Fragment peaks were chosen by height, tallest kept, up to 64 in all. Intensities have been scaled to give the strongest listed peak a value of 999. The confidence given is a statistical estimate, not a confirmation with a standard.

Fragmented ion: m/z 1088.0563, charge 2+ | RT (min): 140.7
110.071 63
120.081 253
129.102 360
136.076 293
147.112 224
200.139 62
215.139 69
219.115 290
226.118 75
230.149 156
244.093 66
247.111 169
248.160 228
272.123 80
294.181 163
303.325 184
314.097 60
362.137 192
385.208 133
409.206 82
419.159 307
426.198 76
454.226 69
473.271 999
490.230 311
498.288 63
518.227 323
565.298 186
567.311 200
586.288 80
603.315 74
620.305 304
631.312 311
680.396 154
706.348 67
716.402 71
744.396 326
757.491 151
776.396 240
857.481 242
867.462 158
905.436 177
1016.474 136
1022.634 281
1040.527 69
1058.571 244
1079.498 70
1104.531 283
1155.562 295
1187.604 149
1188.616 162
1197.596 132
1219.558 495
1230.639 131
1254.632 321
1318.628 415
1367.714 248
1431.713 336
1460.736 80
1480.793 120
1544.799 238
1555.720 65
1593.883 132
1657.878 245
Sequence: M(+15.99)VDGVLLLVDAQEGVM(+15.99)PQTK - firm, 99%
Modified residues: oxidation on M1 and oxidation on M16 | Calculated monoisotopic mass: 2174.0963 Da | Matched intensity: 73% | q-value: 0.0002 | Measured neutral mass: 2174.098 Da | Stretches of unproven order: M1-V2, A11-Q12, G14-V15, P17-Q18
Assignments: 129.102 is y1-18, 147.112 is y1, 219.115 is a2, 226.118 is internal PQ, 230.149 is y2-18, 247.111 is b2, 248.160 is y2, 272.123 is internal VDG, 362.137 is b3, 385.208 is internal DGVL, 419.159 is b4, 454.226 is b5-64, 473.271 is y4, 490.230 is a5, 518.227 is b5, 567.311 is b6-64, 603.315 is a6, 620.305 is y5, 631.312 is b6, 680.396 is b7-64, 716.402 is a7, 744.396 is b7, 776.396 is y7, 857.481 is b8, 905.436 is y8, 1016.474 is y9-17, 1104.531 is y10, 1155.562 is y11-64, 1219.558 is y11, 1254.632 is y12-64, 1318.628 is y12, 1367.714 is y13-64, 1431.713 is y13, 1480.793 is y14-64, 1544.799 is y14, 1593.883 is y15-64, 1657.878 is y15

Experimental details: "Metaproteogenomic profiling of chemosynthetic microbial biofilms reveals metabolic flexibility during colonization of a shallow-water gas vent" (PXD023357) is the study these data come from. Experimental condition: organism: microbial mat metagenome (Epsilon- and Gammaproteobacteria); material: filamentous microbial biofilm; setting: shallow-water marine gas vent, about 3 m depth; extract: total protein, Laemmli buffer and urea, in-gel trypsin digest; method: label-free nanoLC-MS/MS, C18, Q Exactive HF, data-dependent acquisition. Proteins were digested with trypsin.